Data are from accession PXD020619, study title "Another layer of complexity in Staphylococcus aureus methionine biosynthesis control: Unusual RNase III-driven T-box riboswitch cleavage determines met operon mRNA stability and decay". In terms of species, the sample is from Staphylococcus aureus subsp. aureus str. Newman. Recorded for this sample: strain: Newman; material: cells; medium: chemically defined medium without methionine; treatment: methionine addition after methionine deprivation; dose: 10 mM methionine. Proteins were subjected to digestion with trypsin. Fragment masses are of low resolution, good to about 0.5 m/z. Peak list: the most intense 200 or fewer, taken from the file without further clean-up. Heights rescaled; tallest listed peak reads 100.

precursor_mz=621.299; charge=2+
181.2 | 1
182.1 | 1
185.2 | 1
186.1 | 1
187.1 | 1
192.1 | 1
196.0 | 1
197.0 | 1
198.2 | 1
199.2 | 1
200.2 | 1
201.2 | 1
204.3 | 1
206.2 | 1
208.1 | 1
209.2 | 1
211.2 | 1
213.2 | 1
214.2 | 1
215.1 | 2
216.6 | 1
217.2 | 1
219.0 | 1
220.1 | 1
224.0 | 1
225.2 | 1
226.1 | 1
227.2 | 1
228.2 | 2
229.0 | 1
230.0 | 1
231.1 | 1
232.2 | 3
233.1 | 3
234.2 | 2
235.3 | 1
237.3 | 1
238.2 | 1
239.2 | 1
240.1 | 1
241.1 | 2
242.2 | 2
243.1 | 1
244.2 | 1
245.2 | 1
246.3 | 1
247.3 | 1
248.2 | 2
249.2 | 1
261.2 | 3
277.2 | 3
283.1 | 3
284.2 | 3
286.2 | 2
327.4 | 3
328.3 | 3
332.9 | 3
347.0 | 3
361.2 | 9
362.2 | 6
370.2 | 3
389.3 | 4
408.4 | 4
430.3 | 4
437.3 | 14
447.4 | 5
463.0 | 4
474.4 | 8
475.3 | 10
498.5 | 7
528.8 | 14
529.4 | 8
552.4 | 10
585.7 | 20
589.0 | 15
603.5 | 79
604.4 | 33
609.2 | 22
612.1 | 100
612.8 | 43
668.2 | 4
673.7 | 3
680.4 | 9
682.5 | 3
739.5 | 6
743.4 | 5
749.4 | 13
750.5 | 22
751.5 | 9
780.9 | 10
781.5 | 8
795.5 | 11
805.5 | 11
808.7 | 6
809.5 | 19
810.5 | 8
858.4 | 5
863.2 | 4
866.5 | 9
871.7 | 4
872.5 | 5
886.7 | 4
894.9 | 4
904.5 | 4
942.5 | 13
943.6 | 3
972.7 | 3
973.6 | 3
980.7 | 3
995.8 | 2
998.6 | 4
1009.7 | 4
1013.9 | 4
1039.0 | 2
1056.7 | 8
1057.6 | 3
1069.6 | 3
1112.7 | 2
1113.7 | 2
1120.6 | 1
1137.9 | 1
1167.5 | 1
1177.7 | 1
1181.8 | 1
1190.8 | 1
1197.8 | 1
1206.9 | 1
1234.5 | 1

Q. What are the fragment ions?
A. {"437.3": "y3", "552.4": "y4", "680.4": "y5", "795.5": "y6", "942.5": "y7", "1056.7": "y8", "528.8": "y8++", "447.4": "b4", "805.5": "b7", "904.5": "b8", "283.1": "b3-NH3", "430.3": "b4-NH3", "612.1": "precursor-H2O++", "943.6": "y7 iso1", "1057.6": "y8 iso1"}

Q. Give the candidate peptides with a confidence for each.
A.
  NANFDKDVYR, probability 99%

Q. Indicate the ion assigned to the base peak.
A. The peak at m/z 612.1 belongs to precursor-H2O++, i.e. the whole peptide after loss of water.